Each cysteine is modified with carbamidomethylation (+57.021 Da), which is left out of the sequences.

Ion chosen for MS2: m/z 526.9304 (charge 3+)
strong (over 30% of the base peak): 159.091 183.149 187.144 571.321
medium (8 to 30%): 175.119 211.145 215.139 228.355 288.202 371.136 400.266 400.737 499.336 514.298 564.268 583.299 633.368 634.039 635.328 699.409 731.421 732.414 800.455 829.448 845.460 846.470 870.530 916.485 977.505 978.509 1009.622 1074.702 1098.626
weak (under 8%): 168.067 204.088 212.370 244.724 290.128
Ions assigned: 175.119 -> y1; 400.266 -> y3; 499.336 -> y4; 731.421 -> y6; 845.460 -> y7; 215.139 -> b2; 187.144 -> a2; 159.091 -> immonium W
Possible identities:
1. TIDSWMNTMVPKR (confident)
Error: -0.0 ppm; Share of listed intensity explained: 36%; Backbone bonds with an ion: 6 of 12; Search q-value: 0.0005; Organism: Mus musculus; Precursor neutral mass: 1577.769 Da

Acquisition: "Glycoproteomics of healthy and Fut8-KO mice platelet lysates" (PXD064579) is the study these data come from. The sample under study is from Mus musculus. The study checks by N-glycoproteomics whether knocking out Fut8, the enzyme that adds core fucose, removes core fucosylation from mouse platelet proteins. Platelet lysates from healthy wild-type mice (n = 3) and Fut8 knockout mice (n = 3) were compared. Recorded for this sample: material: platelet lysate; extract: HILIC glycopeptide enrichment of tryptic peptides. Digestion of the proteins employed trypsin. Run on Orbitrap Exploris 480, fragmented with HCD.